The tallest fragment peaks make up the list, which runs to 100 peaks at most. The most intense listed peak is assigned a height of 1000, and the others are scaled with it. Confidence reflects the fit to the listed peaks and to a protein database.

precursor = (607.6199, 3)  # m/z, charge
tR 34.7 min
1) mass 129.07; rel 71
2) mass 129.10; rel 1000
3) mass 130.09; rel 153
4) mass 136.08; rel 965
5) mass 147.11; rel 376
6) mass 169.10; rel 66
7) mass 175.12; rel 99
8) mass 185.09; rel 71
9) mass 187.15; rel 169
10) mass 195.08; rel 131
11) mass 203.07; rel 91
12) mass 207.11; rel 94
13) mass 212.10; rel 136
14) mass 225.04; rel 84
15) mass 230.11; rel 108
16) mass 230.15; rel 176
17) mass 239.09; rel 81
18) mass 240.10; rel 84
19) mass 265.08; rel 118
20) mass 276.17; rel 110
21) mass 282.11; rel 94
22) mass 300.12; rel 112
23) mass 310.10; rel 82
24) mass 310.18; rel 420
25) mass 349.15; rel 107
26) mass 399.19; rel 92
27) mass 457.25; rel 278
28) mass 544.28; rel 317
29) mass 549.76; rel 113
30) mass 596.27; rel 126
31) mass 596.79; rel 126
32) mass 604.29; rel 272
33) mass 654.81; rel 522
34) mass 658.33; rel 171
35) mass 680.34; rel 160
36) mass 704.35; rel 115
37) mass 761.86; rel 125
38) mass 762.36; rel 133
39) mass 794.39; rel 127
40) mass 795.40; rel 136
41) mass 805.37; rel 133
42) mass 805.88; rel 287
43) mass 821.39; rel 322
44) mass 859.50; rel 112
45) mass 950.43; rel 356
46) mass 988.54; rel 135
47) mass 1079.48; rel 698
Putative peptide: NPSDVTKEEYNSFYK
Chance of being right: 0.99
Chemical formula: C81H117N19O29; Theoretical neutral mass: 1819.8265 Da; Precursor error: +6.3 ppm; Cleavages seen: 13 of 14; Observed mass: 1819.838 Da
What each peak is:
129.10 y1-H2O
130.09 y1-NH3
136.08 Imm-Y
147.11 y1
185.09 int. PS
195.08 b2-NH3
203.07 int. SD
212.10 b2
230.15 int. TK
282.11 b3-NH3
300.12 int. PSD
310.18 y2
349.15 int. NSF
399.19 int. PSDV
457.25 y3
544.28 y4
596.27 b6-H2O
604.29 y9²⁺
654.81 y10²⁺
658.33 y5
704.35 y11²⁺
761.86 y12²⁺
762.36 y12²⁺ M+1
805.37 y13²⁺
821.39 y6
950.43 y7
1079.48 y8

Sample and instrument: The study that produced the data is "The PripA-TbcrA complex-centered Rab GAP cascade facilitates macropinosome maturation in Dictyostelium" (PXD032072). Sample organism: Dictyostelium discoideum. Digestion was done with trypsin. Fragmentation: HCD; instrument: Q Exactive.